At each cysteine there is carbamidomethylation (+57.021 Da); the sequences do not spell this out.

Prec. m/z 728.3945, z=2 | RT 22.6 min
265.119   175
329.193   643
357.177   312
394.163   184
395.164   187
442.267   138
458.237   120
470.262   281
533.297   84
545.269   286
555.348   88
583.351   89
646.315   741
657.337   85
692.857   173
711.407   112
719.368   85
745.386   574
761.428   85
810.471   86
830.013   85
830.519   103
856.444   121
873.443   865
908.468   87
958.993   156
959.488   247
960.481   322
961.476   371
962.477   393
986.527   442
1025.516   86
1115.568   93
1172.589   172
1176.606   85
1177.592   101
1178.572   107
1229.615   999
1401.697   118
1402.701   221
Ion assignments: 329.193 (y3), 458.237 (y4), 545.269 (y5), 646.315 (y6), 745.386 (y7), 873.443 (y8), 986.527 (y9), 1115.568 (y10), 1172.589 (y11), 1229.615 (y12), 470.262 (b5), 583.351 (b6), 711.407 (b7), 810.471 (b8), 442.267 (a5), 555.348 (a6), 357.177 (internal LGGE)
Peptide call: LLGGEIQVTSEPGR
Probability: 99%
Other possibilities: none in contention
PTMs: none | Monoisotopic mass: 1454.7729 Da | Precursor mass error: +1.1 ppm | Share of listed intensity explained: 62% | From protein: histidine kinase (MXAN_6735, Q1CXM1) | Protein's organism: Myxococcus xanthus

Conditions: The sample analysed here came from Myxococcus xanthus DK 1622. Sample conditions: strain: DK1622 background; material: cells. Enzyme used for proteolysis: trypsin. Instrument: Orbitrap Exploris 480 (fragmentation by HCD).